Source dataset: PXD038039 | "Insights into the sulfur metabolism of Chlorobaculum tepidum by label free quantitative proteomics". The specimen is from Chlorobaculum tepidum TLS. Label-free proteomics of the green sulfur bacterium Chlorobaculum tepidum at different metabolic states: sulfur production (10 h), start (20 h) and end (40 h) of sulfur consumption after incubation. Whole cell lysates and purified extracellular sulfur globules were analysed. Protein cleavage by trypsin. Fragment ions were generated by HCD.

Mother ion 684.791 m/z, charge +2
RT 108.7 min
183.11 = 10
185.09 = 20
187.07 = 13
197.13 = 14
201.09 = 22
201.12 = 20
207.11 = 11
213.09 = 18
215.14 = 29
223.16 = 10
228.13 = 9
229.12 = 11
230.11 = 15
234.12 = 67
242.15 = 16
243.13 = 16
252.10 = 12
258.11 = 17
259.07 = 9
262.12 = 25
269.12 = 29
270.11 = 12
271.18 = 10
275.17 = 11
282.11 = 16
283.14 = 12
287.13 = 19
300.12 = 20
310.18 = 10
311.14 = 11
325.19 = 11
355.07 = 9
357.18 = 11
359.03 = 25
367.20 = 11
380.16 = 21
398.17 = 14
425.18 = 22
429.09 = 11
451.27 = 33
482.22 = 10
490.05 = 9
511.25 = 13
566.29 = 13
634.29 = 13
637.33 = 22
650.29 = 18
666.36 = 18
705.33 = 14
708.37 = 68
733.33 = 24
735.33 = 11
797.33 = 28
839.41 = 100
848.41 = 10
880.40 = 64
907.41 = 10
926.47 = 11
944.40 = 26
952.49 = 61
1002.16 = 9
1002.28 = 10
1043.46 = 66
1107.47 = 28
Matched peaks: 234.12 a2, 262.12 b2, 425.18 b3, 650.29 y5, 733.33 y6-64, 797.33 y6, 880.40 y7-64, 944.40 y7, 1043.46 y8-64, 1107.47 y8
Proposed sequence: NFYFM[Oxidation]EMNTR, probability 85%
Modifications: oxidation on M5
Molecular formula: C60H85N15O18S2
Explained intensity: 28%
Source protein: Biotin carboxylase (accC, Q8KG13)
Location: 283-292
Taxon: Chlorobaculum tepidum
Observed mass: 1367.567 Da
Residues the ladder does not order: N1-F2, E6-R10
Probable co-eluting peptide: EGTQLMAADYLR (2+, m/z 684.33): 187.07 b2, 451.27 y3, 566.29 y4, 637.33 y5, 708.37 y6, 839.41 y7, 952.49 y8